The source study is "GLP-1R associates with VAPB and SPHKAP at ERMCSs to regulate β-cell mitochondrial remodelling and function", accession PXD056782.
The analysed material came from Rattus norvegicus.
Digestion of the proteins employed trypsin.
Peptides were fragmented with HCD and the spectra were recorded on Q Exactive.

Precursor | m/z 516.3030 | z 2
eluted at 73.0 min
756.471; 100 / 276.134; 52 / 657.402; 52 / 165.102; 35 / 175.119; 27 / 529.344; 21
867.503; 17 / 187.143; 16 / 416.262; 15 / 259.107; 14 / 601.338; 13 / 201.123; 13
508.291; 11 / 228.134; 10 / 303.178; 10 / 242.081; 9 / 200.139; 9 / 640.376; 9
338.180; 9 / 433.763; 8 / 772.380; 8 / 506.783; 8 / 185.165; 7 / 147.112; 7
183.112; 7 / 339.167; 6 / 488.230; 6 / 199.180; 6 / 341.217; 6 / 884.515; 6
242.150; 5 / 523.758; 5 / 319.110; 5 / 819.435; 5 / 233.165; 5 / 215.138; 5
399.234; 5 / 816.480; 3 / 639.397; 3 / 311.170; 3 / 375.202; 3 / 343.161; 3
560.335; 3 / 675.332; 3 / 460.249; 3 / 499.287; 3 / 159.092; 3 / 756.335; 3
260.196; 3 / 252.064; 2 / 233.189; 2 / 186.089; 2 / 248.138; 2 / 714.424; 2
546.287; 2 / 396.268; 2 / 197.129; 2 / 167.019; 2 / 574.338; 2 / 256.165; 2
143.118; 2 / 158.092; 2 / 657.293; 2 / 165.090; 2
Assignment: FQVQLLQR (very high)
Mods: none
Formula: C47H78N14O12
Theoretical neutral mass: 1030.5924 Da
Precursor error: -0.9 ppm
Backbone bonds with an ion: 6 of 7
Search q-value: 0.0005
Peak annotations:
mz,ion
175.119,y1
303.178,y2
416.262,y3
529.344,y4
657.402,y5
756.471,y6
276.134,b2
375.202,b3
158.092,y1-NH3
399.234,y3-NH3
640.376,y5-NH3
867.503,y7-NH3
259.107,b2-NH3
248.138,a2
200.139,internal QV-CO
228.134,internal QV
242.150,internal QL
341.217,internal VQL